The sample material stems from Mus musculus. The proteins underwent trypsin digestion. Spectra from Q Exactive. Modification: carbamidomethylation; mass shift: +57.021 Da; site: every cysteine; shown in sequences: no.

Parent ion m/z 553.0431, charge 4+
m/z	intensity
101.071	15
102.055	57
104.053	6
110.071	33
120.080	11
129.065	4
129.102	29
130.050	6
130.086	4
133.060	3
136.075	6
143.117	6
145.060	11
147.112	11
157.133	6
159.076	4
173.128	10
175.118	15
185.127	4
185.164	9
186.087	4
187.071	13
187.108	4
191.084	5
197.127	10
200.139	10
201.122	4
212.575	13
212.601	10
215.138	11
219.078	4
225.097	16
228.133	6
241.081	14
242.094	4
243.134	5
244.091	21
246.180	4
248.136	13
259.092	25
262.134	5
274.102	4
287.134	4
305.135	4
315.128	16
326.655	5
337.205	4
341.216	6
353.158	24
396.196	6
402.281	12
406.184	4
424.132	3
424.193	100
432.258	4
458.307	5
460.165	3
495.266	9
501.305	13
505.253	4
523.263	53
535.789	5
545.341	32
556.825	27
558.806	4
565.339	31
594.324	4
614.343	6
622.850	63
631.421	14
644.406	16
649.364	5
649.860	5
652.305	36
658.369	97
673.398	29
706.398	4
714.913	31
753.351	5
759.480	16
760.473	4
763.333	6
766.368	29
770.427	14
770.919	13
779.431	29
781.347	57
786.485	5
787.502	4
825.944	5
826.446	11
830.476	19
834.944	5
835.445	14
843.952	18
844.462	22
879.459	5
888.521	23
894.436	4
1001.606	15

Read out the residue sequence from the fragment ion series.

Taking the precursor at m/z 553.0431 with its charge of 4+, we get a neutral mass of 2208.143 Da.

Stepping through the y ions from the C-terminus, beginning from water plus a proton (19.018):
y1 147.112: +128.094 = K
y2 246.180: +99.068 = V
y3 402.281: +156.101 = R
y5 631.421: +229.140 = a gap that could be K + T
y6 759.480: +128.059 = Q
y7 888.521: +129.041 = E
y8 1001.606: +113.085 = L/I
From the last y ion to the whole peptide (MH+): 1207.54 = a gap, not read here

From the N-terminus, the b series, with one proton (1.007) as its origin:
b2 225.097: +224.090 = a gap that could be H + S
b3 353.158: +128.061 = Q
b4 424.193: +71.035 = A
b5 523.263: +99.070 = V
b6 652.305: +129.042 = E
b7 781.347: +129.042 = E
b8 894.436: +113.089 = L/I

b 894.436 plus y 1001.606 differs from the neutral mass plus two protons by 314.12 = a gap, not read here

That gives [224.090]QAVEEL[314.12]LEQ[229.140]RVK; these steps do not settle the rest. Mass does not tell L from I, so L stands for either.

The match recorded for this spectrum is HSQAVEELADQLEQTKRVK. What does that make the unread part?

HS accounts for the 224.090 gap (calc. 224.091).
ADQ accounts for the 314.12 gap (calc. 314.123).
TK accounts for the 229.140 gap (calc. 229.143).
Its calculated mass is 2208.150 Da, and the precursor gives 2208.143.

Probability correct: 0.99
Fragment annotation: {"y1": 147.112, "y2": 246.180, "y3": 402.281, "y5": 631.421, "y6": 759.480, "y7": 888.521, "y8": 1001.606, "y8^2+": 501.305, "y9^2+": 565.339, "y10^2+": 622.850, "y11^2+": 658.369, "y12^2+": 714.913, "y13^2+": 779.431, "y14^2+": 843.952, "b2": 225.097, "b3": 353.158, "b4": 424.193, "b4^2+": 212.601, "b5": 523.263, "b5^2+": 262.134, "b6": 652.305, "b6^2+": 326.655, "b7": 781.347, "b8": 894.436, "y1-H2O": 129.102, "y1-NH3": 130.086, "y9-NH3^2+": 556.825, "y10-NH3^2+": 614.343, "y11-H2O^2+": 649.364, "y11-NH3^2+": 649.860, "y12-NH3^2+": 706.398, "y13-H2O^2+": 770.427, "y13-NH3^2+": 770.919, "y14-H2O^2+": 834.944, "y14-NH3^2+": 835.445, "b4-H2O": 406.184, "b5-H2O": 505.253, "b7-H2O": 763.333, "a4": 396.196, "a5": 495.266, "a7": 753.351, "int(LA-CO)": 157.133, "int(AD-CO)": 159.076, "int(LA)": 185.127, "int(AD)": 187.071, "int(EL-CO)": 215.138, "int(EE-H2O)": 241.081, "int(EL)": 243.134, "int(DQ)": 244.091, "int(EE)": 259.092, "int(SQA)": 287.134, "int(ADQ)": 315.128, "immonium Q": 101.071, "immonium E": 102.055, "immonium H": 110.071}